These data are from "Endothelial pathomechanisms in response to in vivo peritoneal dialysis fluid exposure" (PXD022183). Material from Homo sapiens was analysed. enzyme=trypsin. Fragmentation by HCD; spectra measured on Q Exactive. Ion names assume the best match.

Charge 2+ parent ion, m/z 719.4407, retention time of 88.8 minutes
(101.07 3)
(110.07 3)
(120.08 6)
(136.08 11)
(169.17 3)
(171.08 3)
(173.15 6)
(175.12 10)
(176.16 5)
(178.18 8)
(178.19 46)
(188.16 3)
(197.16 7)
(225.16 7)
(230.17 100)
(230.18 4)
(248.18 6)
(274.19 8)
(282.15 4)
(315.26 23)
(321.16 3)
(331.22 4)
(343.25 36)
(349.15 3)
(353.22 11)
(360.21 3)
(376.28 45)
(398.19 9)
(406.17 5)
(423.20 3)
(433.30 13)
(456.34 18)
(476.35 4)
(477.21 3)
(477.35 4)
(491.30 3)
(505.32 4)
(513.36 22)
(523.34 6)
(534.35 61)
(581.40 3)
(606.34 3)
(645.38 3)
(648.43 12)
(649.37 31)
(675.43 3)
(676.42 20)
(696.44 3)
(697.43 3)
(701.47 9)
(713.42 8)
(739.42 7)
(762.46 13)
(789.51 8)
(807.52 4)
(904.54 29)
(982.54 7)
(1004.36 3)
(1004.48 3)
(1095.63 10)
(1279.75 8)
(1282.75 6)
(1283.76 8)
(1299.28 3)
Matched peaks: 376.28: y1+; 433.30: y2+; 534.35: y3+; 649.37: y4+; 762.46: y5+; 982.54: y7+; 1095.63: y8+; 343.25: b1+; 456.34: b2+; 513.36: b3+; 676.42: b4+; 789.51: b5+; 904.54: b6+; 315.26: a1+; 648.43: a4+; 136.08: immonium Y; 230.17: whole tag
Possible peptides:
- (+229.16)-ILGYIN(+0.98)TGK(+229.16) (firm)
Theoretical neutral mass: 1436.8645 Da
Mass error: +1.7 ppm
Share of listed intensity explained: 63%
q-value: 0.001
Source protein: Aldehyde dehydrogenase, mitochondrial (ALDH2, P05091)
Neutral mass: 1436.867 Da
Order not fixed by the main ion series: none